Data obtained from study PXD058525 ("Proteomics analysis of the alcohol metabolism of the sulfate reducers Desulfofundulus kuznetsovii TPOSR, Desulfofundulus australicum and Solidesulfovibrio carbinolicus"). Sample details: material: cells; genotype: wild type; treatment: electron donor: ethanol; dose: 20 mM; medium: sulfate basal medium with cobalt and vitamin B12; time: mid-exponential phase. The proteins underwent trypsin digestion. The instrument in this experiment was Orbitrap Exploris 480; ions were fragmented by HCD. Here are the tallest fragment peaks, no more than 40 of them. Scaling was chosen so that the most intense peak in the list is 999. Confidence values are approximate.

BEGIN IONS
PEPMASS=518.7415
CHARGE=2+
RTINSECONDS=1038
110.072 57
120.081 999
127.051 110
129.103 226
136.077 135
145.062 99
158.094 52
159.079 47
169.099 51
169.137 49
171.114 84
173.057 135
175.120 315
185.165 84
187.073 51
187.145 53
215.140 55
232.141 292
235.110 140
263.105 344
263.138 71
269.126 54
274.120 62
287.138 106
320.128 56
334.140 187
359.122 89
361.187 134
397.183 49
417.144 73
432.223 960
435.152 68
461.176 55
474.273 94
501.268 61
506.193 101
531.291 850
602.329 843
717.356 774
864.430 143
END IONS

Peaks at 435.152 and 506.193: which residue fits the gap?
The residue mass of alanine (A) is 71.037, which matches the gap of 71.041.

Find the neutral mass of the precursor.
1035.468 Da, found by subtracting 1.00728 from the m/z and multiplying the difference by 2.

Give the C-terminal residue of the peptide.
Arginine, symbol R.

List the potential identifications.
{"GDFDAVAEGR": "firm"}

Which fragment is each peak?
Imm-F 120.081
y4 432.223
y5 531.291
y6 602.329
y7 717.356
int. DF 263.105
y1 175.120
y2 232.141
int. FDA 334.140
y8 864.430
int. DF-CO 235.110
b2 173.057
y3 361.187
b5 506.193
a2 145.062
int. AV 171.114
b4-H2O 417.144
b4 435.152
b3 320.128
y1-NH3 158.094
int. DA 187.073
int. DA-CO 159.079

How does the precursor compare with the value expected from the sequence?
The calculated m/z is 518.7383, so the error is +6.1 ppm.

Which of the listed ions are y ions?
y1, y2, y3, y4, y5, y6, y7 and y8.

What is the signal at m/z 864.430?
The peak at m/z 864.430 belongs to y8, i.e. the last 8 residues (FDAVAEGR), charge 1+.

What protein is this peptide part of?
Chemotaxis protein (C3Y92_16585, A0A4P6HNF8, Solidesulfovibrio carbinolicus), residues 322 to 331.